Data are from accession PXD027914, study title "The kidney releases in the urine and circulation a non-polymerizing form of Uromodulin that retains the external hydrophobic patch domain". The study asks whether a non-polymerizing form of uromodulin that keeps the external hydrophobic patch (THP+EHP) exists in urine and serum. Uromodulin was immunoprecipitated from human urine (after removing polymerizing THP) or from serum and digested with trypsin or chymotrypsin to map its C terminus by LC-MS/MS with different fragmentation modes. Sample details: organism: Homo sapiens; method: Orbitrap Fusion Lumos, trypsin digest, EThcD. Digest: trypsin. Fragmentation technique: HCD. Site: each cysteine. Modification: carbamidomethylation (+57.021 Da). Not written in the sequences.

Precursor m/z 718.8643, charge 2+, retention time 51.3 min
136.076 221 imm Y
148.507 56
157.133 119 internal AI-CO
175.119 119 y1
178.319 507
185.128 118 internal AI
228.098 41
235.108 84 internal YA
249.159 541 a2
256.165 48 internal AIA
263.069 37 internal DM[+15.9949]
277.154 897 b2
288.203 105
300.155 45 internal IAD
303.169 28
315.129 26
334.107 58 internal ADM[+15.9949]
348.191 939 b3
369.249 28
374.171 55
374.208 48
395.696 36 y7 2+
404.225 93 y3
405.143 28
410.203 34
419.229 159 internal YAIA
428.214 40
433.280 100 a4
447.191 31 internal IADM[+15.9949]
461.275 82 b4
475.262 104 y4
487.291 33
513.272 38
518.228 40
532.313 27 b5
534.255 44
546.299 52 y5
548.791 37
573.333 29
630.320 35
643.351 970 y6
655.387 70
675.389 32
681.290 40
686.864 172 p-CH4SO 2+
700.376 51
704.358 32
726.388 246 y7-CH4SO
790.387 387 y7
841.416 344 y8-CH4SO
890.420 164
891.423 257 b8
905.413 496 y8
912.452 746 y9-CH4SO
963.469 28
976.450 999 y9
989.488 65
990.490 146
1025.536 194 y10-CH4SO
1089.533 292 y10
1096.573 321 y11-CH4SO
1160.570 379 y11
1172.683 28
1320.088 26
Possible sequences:
- LYAIADM[+15.9949]PAATQR: 0.99
Modified residues: oxidation on M7
Mass error: +0.8 ppm
Explained intensity: 83%
Backbone bonds with an ion: 10 of 12
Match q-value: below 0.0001
Neutral mass: 1435.714 Da